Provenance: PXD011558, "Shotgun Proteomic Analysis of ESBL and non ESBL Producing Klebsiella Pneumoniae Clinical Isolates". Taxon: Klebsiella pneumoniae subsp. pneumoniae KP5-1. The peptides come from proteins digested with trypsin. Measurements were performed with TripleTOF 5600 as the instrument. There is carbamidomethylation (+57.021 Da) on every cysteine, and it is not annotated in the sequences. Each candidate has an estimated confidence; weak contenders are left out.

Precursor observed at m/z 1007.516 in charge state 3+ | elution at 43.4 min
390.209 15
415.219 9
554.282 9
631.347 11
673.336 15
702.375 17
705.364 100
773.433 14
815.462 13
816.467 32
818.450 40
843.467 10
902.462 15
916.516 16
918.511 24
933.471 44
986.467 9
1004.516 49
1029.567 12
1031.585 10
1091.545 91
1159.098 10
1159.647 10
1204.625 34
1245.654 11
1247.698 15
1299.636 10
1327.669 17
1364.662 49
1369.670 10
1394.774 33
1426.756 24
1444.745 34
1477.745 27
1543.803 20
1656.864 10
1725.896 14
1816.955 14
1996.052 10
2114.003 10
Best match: KFNQLAAELDNTVVLCISADLPFAQSR
Posterior probability: 99%
Could also be: nothing close
Formula: C133H214N36O42S
Calculated monoisotopic mass: 3019.5437 Da
Explained intensity: 70%
Cleavages seen: 15 of 26
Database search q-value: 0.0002
Observed mass: 3019.526 Da
Stretches of unproven order: K1-N3, Q4-L5, L9-T12, P22-R27
Marked peaks:
390.209 → b3
631.347 → b5
673.336 → b12++
702.375 → b6
705.364 → y6
773.433 → b7
818.450 → y7
902.462 → b8
933.471 → y8
1004.516 → y9
1091.545 → y10
1204.625 → y11
1327.669 → b12-H2O
1364.662 → y12
1426.756 → b13-H2O
1444.745 → b13
1477.745 → y13
1543.803 → b14
1656.864 → b15
1816.955 → b16